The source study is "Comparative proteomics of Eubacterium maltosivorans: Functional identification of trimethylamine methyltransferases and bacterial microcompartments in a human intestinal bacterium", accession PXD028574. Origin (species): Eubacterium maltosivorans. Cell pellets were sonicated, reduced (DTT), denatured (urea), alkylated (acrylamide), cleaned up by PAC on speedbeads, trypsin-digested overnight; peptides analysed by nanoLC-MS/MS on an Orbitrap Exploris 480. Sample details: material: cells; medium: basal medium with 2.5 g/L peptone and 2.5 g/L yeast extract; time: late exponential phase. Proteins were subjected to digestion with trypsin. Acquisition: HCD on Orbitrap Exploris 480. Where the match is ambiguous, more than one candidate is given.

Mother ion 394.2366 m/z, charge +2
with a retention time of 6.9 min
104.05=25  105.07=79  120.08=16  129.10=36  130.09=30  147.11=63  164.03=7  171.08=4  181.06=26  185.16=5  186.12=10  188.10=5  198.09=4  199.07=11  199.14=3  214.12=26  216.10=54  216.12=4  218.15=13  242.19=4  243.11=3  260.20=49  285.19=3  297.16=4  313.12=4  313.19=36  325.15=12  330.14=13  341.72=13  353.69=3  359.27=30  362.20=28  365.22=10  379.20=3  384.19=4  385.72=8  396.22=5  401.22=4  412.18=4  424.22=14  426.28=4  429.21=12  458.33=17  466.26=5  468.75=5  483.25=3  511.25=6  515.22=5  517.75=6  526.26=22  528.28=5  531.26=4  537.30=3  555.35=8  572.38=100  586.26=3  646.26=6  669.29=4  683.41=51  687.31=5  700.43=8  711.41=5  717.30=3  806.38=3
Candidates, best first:
  SQNVVIK (99%)
Mods: none
Molecular formula: C34H62N10O11
Calculated monoisotopic mass: 786.4600 Da
Precursor error: -1.7 ppm
Explained intensity: 62%
Cleavages seen: 6 of 6
Measured neutral mass: 786.459 Da
Residues the ladder does not order: none
Marked peaks: y1 (147.11) | y2 (260.20) | y3 (359.27) | y4 (458.33) | y5 (572.38) | y6 (700.43) | b2 (216.10) | b3 (330.14) | b4 (429.21) | b5 (528.28) | y1-H2O (129.10) | y1-NH3 (130.09) | y2-H2O (242.19) | y5-NH3 (555.35) | y6-NH3 (683.41) | b2-H2O (198.09) | b2-NH3 (199.07) | b3-NH3 (313.12) | b4-NH3 (412.18) | b5-NH3 (511.25) | a2 (188.10) | parent-NH3(2+) (385.72) | int(NV-CO) (186.12) | int(VV) (199.14) | int(NV) (214.12) | int(QN) (243.11) | int(NVV) (313.19)